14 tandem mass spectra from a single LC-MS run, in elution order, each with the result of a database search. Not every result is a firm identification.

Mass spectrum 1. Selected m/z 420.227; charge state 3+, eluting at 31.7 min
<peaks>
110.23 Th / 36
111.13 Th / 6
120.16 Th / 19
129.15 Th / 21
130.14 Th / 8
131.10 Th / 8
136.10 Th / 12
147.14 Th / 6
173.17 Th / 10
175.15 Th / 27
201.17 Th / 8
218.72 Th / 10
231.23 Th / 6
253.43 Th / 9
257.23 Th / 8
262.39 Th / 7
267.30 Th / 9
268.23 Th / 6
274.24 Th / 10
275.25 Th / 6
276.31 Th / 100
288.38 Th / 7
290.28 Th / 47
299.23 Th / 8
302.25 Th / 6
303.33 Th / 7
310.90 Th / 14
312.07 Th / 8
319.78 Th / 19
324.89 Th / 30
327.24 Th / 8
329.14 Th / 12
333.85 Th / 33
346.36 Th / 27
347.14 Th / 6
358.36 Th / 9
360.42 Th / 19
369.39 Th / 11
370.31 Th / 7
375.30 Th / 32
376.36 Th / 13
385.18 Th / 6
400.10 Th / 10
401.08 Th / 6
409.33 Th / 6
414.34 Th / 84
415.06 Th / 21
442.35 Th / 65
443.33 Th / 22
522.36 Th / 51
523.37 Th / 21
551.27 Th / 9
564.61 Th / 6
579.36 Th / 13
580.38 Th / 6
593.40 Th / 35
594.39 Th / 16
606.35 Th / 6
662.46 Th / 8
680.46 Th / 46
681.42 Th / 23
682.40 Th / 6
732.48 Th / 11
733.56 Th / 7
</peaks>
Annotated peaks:
ion	m/z
immonium H	110.23
immonium F	120.16
y1	175.15
y2-NH3	257.23
y2	274.24
b5++	290.28
b6-H2O++	324.89
b3	329.14
b6++	333.85
b7-H2O++	360.42
b7++	369.39
y3	375.30
y7++	409.33
precursor-H2O+++	414.34
b4	442.35
b4 13C	443.33
y4	522.36
y4 13C	523.37
b5	579.36
b5 13C	580.38
y5	593.40
y5 13C	594.39
y6-H2O	662.46
y6	680.46
y6 13C	681.42
First choice: N[Deamidated]RGLHSAFTVR
Probability correct: 95%
Lower-ranked matches: none in contention

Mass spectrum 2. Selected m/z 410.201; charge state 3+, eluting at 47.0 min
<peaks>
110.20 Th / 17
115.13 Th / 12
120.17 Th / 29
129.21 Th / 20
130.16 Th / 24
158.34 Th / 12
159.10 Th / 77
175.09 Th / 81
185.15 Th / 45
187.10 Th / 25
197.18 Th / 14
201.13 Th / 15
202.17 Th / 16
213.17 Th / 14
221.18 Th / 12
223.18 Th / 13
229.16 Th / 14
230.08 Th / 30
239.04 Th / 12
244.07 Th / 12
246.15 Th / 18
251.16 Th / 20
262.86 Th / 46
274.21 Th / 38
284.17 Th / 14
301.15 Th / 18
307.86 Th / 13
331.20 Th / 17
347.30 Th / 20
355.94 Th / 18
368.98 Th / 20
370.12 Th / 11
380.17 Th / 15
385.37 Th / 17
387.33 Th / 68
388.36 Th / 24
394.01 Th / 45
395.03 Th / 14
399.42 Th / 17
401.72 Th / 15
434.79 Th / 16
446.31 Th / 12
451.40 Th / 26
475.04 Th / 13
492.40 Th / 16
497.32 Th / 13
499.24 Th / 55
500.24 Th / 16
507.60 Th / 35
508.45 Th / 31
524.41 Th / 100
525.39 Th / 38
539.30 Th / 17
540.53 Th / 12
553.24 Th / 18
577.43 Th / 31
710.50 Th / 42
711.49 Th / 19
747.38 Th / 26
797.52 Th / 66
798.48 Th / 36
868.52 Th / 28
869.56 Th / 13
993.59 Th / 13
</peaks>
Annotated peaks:
ion	m/z
immonium H	110.20
immonium W	159.10
y1	175.09
b2-NH3	229.16
b2	246.15
b5-H2O++	251.16
y4++	262.86
y2	274.21
y5++	355.94
y3	387.33
y3 13C	388.36
y6++	399.42
y7++	434.79
y8++	492.40
y4	524.41
y4 13C	525.39
y5	710.50
y5 13C	711.49
y6	797.52
y6 13C	798.48
y7	868.52
y7 13C	869.56
First choice: MNDASWHLVR
Probability correct: 99%
Lower-ranked matches: none in contention

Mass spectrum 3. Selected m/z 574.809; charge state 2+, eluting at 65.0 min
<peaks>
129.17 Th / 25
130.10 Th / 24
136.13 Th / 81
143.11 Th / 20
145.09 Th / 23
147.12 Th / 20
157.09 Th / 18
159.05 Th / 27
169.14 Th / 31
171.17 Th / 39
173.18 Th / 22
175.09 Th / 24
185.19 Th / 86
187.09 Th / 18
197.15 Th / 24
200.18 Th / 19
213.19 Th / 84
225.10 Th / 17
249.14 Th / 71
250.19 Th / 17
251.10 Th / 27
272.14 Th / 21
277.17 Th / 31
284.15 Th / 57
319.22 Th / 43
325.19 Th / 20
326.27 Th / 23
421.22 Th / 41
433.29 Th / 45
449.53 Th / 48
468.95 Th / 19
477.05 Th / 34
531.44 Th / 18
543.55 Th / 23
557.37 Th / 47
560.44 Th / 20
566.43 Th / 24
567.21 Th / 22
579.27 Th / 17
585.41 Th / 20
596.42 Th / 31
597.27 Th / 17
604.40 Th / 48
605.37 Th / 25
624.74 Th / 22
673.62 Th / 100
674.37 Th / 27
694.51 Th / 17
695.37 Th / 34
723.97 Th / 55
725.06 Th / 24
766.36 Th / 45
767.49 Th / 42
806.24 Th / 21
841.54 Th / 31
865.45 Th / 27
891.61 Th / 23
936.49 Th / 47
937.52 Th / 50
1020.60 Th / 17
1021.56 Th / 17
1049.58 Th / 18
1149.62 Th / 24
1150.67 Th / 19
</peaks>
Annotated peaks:
ion	m/z
immonium Y	136.13
a2	185.19
b2	213.19
b3	284.15
y2	319.22
y3 or y7++	433.29
y8++	468.95
y4-NH3	579.27
y4	596.42
y5	695.37
y6	766.36
y7	865.45
y8	936.49
y9	1049.58
First choice: VLAVAVYNHY
Probability correct: 99%
Lower-ranked matches: none in contention

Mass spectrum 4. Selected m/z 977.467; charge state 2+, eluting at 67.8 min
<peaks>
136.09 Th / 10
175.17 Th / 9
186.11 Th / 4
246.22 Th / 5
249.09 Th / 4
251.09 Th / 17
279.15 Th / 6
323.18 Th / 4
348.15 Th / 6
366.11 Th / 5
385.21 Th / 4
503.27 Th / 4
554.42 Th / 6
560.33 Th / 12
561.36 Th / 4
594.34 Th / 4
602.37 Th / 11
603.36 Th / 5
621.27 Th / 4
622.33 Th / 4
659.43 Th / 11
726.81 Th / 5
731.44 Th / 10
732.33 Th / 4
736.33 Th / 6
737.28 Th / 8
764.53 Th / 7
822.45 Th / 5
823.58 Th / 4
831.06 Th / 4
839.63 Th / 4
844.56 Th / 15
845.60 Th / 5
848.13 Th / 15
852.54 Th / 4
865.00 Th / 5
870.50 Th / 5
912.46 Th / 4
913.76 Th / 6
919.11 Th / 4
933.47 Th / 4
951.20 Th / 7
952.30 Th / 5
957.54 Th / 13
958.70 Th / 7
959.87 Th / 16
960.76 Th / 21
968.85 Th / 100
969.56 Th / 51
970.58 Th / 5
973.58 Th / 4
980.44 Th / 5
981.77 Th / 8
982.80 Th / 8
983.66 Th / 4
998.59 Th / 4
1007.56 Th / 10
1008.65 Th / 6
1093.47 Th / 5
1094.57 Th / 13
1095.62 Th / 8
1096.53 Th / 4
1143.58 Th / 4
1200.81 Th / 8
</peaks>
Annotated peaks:
ion	m/z
y1	175.17
y5	602.37
y5 13C	603.36
b5-H2O	621.27
b5-NH3	622.33
y6	731.44
y6 13C	732.33
b6-H2O	736.33
b6-NH3	737.28
y7	844.56
y7 13C	845.60
y14++	848.13
y8	957.54
y8 13C	958.70
precursor-H2O++	968.85
b8-NH3	980.44
b9-NH3	1093.47
y9	1143.58
y10	1200.81
First choice: QMNQHN[Deamidated]GWLLEGQIER
Probability correct: 90%
Lower-ranked matches: none in contention

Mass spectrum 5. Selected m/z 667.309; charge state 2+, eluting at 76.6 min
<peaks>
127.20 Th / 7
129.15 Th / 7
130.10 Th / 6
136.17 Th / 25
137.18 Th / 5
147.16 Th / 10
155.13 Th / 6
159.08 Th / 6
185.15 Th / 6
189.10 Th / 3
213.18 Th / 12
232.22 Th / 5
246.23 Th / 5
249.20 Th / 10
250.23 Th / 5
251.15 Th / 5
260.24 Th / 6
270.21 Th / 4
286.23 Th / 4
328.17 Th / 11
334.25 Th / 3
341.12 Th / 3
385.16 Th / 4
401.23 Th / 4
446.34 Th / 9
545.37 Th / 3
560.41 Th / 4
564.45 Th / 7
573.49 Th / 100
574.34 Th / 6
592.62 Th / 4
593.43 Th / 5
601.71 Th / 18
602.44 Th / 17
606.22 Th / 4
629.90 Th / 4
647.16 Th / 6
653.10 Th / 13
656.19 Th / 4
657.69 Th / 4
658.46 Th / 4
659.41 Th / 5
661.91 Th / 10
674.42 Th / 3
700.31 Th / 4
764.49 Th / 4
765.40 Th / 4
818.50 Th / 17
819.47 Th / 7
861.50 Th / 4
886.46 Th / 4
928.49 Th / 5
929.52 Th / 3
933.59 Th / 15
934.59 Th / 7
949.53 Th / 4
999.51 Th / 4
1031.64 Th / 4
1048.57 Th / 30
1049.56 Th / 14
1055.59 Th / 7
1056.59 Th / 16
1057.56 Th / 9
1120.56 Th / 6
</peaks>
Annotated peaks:
ion	m/z
y1-H2O	129.15
y1	147.16
immonium W	159.08
b2	189.10
y2	260.24
b3	286.23
b4	401.23
y3	446.34
y4	545.37
y10++	573.49
y11++	601.71
y5	674.42
y7	818.50
y7 13C	819.47
y8	933.59
y8 13C	934.59
y9	1048.57
y9 13C	1049.56
b10-H2O	1056.59
b10-H2O 13C	1057.56
First choice: MGPDN[Deamidated]GSEVWLK
Probability correct: 75%
Lower-ranked matches: none in contention

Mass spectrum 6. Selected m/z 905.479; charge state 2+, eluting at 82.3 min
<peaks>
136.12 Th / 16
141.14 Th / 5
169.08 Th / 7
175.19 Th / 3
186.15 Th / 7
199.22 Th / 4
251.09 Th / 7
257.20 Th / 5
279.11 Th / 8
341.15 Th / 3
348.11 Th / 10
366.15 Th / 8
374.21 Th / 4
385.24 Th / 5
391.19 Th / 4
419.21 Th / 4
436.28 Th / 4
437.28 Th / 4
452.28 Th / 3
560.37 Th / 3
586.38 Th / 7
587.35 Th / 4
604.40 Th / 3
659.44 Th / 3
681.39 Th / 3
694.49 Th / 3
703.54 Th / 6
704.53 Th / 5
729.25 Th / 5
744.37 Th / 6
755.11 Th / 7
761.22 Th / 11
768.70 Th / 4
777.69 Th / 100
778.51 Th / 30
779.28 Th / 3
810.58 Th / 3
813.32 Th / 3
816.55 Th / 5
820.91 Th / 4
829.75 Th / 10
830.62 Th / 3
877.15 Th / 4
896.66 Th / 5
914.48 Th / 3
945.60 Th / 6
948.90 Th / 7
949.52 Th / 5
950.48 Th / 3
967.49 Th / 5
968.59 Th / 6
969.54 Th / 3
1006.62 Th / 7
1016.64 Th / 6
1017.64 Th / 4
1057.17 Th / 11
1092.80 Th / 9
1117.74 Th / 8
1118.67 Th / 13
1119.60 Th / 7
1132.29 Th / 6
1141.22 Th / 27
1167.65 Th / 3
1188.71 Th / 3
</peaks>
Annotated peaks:
ion	m/z
b2-NH3	169.08
b2	186.15
b3	257.20
y3	374.21
y5	586.38
y7	744.37
y15++	777.69
y9	914.48
y11	1118.67
y11 13C	1119.60
First choice: NAAPPLQGFGISAPDQVK
Probability correct: 90%
Lower-ranked matches: none in contention

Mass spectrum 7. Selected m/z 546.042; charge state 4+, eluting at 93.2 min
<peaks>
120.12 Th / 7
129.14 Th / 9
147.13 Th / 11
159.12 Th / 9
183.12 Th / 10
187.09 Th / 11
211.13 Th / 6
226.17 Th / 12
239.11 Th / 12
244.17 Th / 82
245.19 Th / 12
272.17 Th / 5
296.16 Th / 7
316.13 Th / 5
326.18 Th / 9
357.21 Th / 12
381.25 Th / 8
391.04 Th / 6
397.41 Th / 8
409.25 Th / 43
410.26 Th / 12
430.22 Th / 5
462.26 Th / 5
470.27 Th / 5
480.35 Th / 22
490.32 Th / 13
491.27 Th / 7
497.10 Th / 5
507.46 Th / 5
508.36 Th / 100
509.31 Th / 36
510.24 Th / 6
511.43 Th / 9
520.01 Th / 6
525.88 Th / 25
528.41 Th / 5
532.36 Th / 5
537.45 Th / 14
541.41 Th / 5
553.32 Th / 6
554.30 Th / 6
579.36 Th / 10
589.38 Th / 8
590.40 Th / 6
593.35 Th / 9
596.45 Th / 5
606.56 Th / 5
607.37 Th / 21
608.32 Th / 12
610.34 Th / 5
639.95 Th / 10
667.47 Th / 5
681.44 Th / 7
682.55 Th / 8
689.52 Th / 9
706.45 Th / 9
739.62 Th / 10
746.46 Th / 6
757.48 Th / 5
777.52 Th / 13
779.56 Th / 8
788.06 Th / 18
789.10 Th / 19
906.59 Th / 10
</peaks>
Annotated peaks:
ion	m/z
b2++	120.12
y1-H2O	129.14
y1	147.13
a2	211.13
y2-H2O	226.17
b2	239.11
y2	244.17
b3	296.16
y3	357.21
b4	409.25
b4 13C	410.26
y4	470.27
a5	480.35
b5-H2O	490.32
b5	508.36
b5 13C	509.31
y5	541.41
y10++	554.30
a6	579.36
b6-H2O	589.38
b6	607.37
y14++	739.62
y15++	788.06
First choice: HTGLVVPLDAANVDTDAIIPK plus a sodium ion in place of a proton (+21.982 Da), site not determined
Probability correct: 90%
Lower-ranked matches: none in contention

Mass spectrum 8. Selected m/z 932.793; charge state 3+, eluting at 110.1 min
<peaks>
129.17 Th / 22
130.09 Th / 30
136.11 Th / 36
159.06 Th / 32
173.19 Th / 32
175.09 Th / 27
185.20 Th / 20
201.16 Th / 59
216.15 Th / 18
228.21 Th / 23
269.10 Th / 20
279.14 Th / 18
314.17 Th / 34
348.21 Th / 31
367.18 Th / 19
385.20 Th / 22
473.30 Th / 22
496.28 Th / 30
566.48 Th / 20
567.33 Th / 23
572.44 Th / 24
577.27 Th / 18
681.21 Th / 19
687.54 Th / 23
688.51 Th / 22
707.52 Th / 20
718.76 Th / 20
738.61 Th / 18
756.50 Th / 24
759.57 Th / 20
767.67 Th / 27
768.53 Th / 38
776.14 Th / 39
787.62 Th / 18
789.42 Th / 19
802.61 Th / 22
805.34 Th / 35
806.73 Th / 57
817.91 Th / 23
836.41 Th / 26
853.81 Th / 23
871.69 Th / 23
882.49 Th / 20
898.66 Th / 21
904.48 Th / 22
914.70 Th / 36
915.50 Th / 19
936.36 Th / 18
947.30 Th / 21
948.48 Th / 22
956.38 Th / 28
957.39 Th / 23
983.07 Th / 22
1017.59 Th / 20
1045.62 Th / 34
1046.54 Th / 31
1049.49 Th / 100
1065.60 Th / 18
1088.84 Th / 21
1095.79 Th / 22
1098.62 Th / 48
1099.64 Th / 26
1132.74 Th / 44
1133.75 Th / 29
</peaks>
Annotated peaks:
ion	m/z
immonium W	159.06
a2	173.19
y1	175.09
b2	201.16
b3	314.17
b4-H2O	367.18
b4	385.20
y4	473.30
y5	572.44
y6	687.54
y14++	776.14
b14-H2O++	789.42
y8	871.69
y17++	956.38
y18++	1049.49
First choice: SLIASQVWDMN[Deamidated]FDSDTNAIDVAVKR
Probability correct: 45%
Lower-ranked matches: SLIASQVWDMNFDSDTN[Deamidated]AIDVAVKR, probability 25%; SLIASQVWDMNFDSDTNAIDVAVKR with an M+1 precursor, probability 20%

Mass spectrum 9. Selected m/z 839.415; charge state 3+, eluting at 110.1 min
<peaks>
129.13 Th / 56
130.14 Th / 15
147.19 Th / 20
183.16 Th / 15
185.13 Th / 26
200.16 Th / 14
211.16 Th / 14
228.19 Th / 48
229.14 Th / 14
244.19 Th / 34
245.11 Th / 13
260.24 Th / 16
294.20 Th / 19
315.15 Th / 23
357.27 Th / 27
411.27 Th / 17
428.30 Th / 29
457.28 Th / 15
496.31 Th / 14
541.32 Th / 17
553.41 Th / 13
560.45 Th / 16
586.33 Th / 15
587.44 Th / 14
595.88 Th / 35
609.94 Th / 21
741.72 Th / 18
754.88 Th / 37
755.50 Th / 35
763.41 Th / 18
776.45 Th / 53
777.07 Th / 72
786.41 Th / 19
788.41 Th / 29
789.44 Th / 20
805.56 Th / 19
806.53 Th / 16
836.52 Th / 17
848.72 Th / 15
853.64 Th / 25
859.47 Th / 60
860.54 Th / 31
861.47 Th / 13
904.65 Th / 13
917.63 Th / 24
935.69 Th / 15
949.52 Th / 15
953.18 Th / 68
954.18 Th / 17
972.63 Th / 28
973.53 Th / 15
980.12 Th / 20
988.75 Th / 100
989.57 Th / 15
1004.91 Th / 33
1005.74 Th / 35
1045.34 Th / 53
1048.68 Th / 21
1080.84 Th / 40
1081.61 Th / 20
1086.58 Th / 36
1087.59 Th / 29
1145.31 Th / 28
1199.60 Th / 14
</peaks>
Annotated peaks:
ion	m/z
y1-H2O	129.13
y1	147.19
a2	200.16
b2-NH3	211.16
b2	228.19
y2	294.20
b3	357.27
b4-NH3	411.27
b4	428.30
y3	457.28
b5	541.32
b11++	560.45
y4	586.33
b12++	609.94
y6	788.41
y15++	853.64
y7	859.47
y7 13C	860.54
y16++	917.63
y17++	953.18
y8	972.63
y8 13C	973.53
y18++	988.75
y19++	1045.34
y20++	1080.84
y9	1086.58
y9 13C	1087.59
y21++	1145.31
y10	1199.60
First choice: LNEALAAQGDNVVINLASDEYFK, carrying a sodium ion in place of a proton (+21.982 Da) at an undetermined site
Probability correct: 90%
Lower-ranked matches: none in contention

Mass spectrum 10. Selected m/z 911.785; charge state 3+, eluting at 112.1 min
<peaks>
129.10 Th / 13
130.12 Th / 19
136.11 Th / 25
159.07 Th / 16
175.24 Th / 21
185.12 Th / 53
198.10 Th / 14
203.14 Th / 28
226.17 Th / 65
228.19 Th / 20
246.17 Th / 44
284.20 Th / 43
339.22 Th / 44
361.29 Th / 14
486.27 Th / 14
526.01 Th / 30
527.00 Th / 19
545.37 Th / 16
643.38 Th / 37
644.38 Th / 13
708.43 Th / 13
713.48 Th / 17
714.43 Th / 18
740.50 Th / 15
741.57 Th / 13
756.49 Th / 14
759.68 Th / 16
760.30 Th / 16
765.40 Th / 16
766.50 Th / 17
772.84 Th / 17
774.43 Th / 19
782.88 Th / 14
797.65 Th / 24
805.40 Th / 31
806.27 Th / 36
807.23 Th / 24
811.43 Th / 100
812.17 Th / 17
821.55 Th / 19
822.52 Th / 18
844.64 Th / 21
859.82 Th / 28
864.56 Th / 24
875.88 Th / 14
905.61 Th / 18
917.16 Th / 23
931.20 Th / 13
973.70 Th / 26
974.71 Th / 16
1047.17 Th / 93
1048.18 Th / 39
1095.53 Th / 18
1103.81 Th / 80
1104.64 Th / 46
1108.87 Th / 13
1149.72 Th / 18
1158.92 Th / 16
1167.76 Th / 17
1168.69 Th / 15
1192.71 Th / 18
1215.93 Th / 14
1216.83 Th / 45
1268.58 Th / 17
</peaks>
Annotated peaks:
ion	m/z
immonium Y	136.11
y1	175.24
b2-H2O	185.12
b2	203.14
y2-H2O	228.19
y2	246.17
b3-H2O	284.20
y3	361.29
y5	545.37
y6	708.43
y14++	760.30
y22+++	811.43
y7	821.55
y16++	859.82
precursor-H2O+++	905.61
y17++	917.16
y18++	973.70
y19++	1047.17
y20++	1103.81
y21++	1167.76
y12	1268.58
First choice: TTVPQIFIDAQHIGGCDDLYALDAR with an M+1 precursor
Probability correct: 90%
Lower-ranked matches: none in contention

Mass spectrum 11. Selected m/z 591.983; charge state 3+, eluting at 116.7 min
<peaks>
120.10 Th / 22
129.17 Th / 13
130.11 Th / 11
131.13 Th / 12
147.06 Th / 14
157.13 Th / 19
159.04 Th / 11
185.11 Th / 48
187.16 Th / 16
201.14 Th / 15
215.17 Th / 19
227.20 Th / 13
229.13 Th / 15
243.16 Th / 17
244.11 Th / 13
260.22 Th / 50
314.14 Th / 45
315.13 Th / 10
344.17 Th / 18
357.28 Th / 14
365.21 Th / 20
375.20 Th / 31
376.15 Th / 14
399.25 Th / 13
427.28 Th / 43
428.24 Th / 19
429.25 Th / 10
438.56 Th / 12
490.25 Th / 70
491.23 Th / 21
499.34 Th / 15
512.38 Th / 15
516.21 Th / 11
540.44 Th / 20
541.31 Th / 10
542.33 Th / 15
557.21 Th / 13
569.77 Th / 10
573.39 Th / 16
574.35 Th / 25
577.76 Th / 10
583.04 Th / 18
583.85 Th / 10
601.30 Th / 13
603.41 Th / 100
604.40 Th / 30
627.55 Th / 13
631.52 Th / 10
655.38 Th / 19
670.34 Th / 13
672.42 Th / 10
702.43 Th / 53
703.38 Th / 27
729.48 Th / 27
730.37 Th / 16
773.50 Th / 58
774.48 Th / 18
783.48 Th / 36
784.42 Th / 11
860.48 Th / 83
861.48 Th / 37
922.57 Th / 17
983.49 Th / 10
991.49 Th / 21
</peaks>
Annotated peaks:
ion	m/z
y1-H2O	129.17
y1	147.06
a2	157.13
b2	185.11
y2-NH3	243.16
y2	260.22
b3	314.14
y3	375.20
a4	399.25
b4	427.28
y4	490.25
y4 13C	491.23
a5	512.38
b5	540.44
y5	603.41
y5 13C	604.40
b6	655.38
y6	702.43
y6 13C	703.38
y7	773.50
y7 13C	774.48
b7	783.48
b7 13C	784.42
y8	860.48
y8 13C	861.48
b9-H2O	983.49
y9	991.49
First choice: LAEILDQMSAVLN[Deamidated]DLK
Probability correct: 95%
Lower-ranked matches: none in contention

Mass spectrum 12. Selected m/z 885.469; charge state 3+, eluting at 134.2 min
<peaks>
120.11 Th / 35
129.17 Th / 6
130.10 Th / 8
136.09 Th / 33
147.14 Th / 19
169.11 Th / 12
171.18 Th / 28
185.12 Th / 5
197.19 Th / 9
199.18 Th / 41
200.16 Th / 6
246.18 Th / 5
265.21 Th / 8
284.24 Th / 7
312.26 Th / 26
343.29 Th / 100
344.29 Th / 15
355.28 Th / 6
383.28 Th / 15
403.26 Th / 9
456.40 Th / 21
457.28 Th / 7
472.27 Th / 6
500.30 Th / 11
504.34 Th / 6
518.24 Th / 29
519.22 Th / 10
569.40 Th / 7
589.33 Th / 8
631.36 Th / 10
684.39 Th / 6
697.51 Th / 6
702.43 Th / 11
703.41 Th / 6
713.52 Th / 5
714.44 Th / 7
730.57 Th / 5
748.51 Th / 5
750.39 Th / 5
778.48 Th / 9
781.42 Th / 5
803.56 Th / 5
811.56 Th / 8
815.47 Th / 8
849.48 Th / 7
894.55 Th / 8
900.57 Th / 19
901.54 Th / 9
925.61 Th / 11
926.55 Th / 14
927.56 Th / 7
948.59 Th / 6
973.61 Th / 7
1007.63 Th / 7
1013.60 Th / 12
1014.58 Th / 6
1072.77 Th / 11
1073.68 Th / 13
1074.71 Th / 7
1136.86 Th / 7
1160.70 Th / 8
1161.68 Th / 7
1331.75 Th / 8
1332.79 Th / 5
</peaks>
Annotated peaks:
ion	m/z
immonium F	120.11
y1-H2O	129.17
y1-NH3	130.10
immonium Y	136.09
y1	147.14
a2	171.18
b2	199.18
y2	246.18
b3	312.26
y3	343.29
a4	355.28
b4	383.28
y4	456.40
y4 13C	457.28
y5	569.40
y6	697.51
b7	714.44
y7	811.56
b9	900.57
b9 13C	901.54
y8	926.55
y8 13C	927.56
b10	1013.60
b10 13C	1014.58
y9	1073.68
y9 13C	1074.71
y20++	1136.86
y12	1331.75
y12 13C	1332.79
First choice: VVIAPSFADIFYGNSFN[Deamidated]NQLLPVK
Probability correct: 80%
Lower-ranked matches: VVIAPSFADIFYGNSFNN[Deamidated]QLLPVK, probability 10%; VVIAPSFADIFYGN[Deamidated]SFNNQLLPVK, probability 5%
These differ only in where the modification sits.

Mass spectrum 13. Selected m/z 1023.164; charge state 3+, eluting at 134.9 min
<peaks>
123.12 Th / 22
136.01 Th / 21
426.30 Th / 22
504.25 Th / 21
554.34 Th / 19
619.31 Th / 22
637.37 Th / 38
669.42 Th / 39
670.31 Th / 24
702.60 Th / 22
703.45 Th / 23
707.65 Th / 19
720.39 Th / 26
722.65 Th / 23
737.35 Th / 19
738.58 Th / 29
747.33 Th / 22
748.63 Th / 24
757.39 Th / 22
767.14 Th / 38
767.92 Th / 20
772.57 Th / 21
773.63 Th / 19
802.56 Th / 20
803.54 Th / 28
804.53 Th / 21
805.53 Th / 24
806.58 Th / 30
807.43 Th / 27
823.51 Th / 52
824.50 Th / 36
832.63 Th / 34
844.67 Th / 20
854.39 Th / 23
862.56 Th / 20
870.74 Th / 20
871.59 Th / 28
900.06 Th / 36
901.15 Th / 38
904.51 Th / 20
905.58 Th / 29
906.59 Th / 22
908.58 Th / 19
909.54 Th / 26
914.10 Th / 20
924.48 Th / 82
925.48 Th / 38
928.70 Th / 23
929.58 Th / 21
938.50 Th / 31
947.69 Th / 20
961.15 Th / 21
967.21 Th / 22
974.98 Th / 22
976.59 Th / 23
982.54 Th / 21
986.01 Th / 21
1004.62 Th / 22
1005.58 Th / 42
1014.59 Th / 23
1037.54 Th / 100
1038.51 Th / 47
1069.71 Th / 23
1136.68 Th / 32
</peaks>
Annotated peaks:
ion	m/z
b5	426.30
y4	504.25
b7	554.34
y5	619.31
b14++	637.37
b8	669.42
y6	720.39
b16++	738.58
b17++	767.14
b18++ or y7	823.51
b20++	909.54
y8	924.48
y8 13C	925.48
b11	938.50
y19-H2O++	982.54
y9	1037.54
y9 13C	1038.51
y10	1136.68
First choice: LGAALGADPATFMGMAGLGDLVLTCTDNQSR with an M+1 precursor
Probability correct: 90%
Lower-ranked matches: none in contention

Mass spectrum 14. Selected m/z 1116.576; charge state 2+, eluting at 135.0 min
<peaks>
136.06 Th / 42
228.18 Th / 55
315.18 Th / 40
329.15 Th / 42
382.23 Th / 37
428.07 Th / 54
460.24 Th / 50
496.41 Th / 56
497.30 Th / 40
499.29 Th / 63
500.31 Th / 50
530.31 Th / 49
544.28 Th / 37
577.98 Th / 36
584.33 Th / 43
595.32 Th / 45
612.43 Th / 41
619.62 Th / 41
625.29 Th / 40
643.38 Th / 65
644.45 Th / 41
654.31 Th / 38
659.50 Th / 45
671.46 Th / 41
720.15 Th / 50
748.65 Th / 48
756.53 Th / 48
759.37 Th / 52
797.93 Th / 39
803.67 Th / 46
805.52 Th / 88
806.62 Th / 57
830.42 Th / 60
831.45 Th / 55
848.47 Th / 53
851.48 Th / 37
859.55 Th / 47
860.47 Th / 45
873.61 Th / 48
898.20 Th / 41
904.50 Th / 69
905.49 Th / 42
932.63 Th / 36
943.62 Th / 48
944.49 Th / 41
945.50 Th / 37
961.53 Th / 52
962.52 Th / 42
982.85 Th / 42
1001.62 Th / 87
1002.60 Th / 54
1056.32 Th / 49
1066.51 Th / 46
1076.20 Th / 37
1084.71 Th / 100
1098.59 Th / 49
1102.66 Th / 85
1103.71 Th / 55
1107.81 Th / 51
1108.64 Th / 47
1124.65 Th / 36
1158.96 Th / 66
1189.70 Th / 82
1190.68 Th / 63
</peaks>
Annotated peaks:
ion	m/z
b6	499.29
y5	530.31
y12++	595.32
b7	612.43
y6	659.50
b9	830.42
y8	873.61
b10	943.62
y10	1001.62
y10 13C	1002.60
y11	1102.66
y11 13C	1103.71
y12	1189.70
y12 13C	1190.68
First choice: AGLADAICDLVSTGATLEANGLR with an M+1 precursor
Probability correct: 90%
Lower-ranked matches: none in contention

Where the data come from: Protein digestion was performed with trypsin. Which instrument and fragmentation? Orbitrap Fusion and HCD. Fragment tolerance: 0.5 m/z.